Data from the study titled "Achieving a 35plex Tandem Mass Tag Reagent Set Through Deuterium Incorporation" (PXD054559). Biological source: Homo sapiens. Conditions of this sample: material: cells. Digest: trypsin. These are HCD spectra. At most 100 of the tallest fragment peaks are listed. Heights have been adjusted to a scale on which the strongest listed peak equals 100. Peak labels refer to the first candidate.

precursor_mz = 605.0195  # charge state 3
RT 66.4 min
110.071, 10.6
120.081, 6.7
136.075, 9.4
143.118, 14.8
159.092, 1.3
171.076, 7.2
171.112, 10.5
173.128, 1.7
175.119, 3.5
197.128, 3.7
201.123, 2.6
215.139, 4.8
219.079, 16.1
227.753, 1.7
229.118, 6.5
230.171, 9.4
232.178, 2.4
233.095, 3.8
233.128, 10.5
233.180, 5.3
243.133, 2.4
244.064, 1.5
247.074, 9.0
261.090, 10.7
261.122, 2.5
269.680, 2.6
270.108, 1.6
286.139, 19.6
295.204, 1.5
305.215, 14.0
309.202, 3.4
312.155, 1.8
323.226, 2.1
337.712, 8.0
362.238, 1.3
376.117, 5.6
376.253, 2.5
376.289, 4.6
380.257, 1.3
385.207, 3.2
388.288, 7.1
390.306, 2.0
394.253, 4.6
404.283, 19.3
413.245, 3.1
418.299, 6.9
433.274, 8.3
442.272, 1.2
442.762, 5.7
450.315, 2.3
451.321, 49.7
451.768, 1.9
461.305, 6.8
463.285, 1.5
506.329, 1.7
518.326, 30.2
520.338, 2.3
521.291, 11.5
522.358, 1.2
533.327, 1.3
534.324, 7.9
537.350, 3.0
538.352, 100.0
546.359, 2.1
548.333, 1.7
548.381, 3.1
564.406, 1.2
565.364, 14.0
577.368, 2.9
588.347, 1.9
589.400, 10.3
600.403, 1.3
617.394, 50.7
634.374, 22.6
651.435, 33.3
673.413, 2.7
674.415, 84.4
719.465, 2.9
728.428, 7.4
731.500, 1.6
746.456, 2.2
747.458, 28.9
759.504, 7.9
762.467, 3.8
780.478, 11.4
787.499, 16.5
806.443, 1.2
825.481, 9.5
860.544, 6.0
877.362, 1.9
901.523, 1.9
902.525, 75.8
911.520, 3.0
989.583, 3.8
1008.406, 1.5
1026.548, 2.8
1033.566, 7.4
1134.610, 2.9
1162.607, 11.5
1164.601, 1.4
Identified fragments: y1 (451.321) | y2 (538.352) | y2^2 (269.680) | y3 (651.435) | y4 (780.478) | y5 (911.520) | y6 (1026.548) | b1 (404.283) | b2 (461.305) | b3 (518.326) | b4 (617.394) | b5 (674.415) | b6 (787.499) | b7 (902.525) | b8 (1033.566) | b9 (1162.607) | y2-18 (520.338) | y4-18 (762.467) | a1 (376.289) | a4 (589.400) | a6 (759.504) | a9 (1134.610) | internal GI-28 (143.118) | internal GI (171.112) | internal IS-28 (173.128) | internal IS (201.123) | internal EI-28 (215.139) | internal DM-28 (219.079) | internal ID (229.118) | internal ME-28 (233.095) | internal EI (243.133) | internal DM (247.074) | internal ME (261.090) | internal GID (286.139) | internal DME (376.117) | internal VGID (385.207) | intact tag (305.215)
Plausible peptides:
- (+304.21)-VGGVGIDMEISK(+304.21)	high, 99%
Monoisotopic mass: 1812.0312 Da | Explained intensity: 69% | Cleavages seen: 11 of 11 | Cleavage: one end was not made by the enzyme